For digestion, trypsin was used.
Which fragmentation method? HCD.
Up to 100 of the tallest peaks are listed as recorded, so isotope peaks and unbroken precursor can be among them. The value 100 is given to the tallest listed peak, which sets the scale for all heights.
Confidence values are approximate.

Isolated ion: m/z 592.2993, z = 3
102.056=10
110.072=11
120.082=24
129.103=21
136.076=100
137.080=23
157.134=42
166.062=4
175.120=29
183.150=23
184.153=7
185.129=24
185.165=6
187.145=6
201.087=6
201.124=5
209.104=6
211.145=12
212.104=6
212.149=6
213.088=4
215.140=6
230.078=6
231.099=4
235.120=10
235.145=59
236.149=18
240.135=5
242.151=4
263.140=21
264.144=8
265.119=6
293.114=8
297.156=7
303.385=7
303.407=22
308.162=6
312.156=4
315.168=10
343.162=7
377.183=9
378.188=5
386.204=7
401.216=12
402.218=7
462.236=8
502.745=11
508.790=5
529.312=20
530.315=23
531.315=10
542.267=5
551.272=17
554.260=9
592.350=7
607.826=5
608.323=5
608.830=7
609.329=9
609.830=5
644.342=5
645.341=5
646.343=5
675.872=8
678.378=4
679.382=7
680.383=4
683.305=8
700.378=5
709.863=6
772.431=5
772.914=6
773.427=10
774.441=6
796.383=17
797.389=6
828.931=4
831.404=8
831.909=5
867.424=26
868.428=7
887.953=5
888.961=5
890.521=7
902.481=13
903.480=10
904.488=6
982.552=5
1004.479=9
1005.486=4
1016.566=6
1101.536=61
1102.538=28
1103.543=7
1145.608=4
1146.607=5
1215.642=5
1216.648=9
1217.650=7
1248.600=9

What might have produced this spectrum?
  LAGDGLFPHALEYSER: high

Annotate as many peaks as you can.
136.076 → immonium Y
1101.536 → y9
157.134 → a2
175.120 → y1
1102.538 → y9 isotope
867.424 → y7
120.082 → immonium F
185.129 → b2
137.080 → immonium Y isotope
551.272 → y9++
796.383 → y6
502.745 → y8++
110.072 → immonium H
235.120 → internal PH
102.056 → immonium E
1248.600 → y10
554.260 → y4
1004.479 → y8
831.404 → y15++
683.305 → y5
293.114 → internal EY
1103.543 → y9 2nd isotope
343.162 → internal GDGL
868.428 → y7 isotope
265.119 → internal EY-CO
209.104 → internal HA
709.863 → y12++
230.078 → internal GDG
797.389 → y6 isotope
831.909 → y15++ isotope
542.267 → y9-H2O++
242.151 → b3
1005.486 → y8 isotope

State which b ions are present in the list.
b2 and b3.

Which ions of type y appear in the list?
y1, y4, y5, y6, y7, y8, y9, y10, y12 and y15.

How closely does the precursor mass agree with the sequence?
That is an error of +4.2 ppm, since the calculated m/z is 592.2968.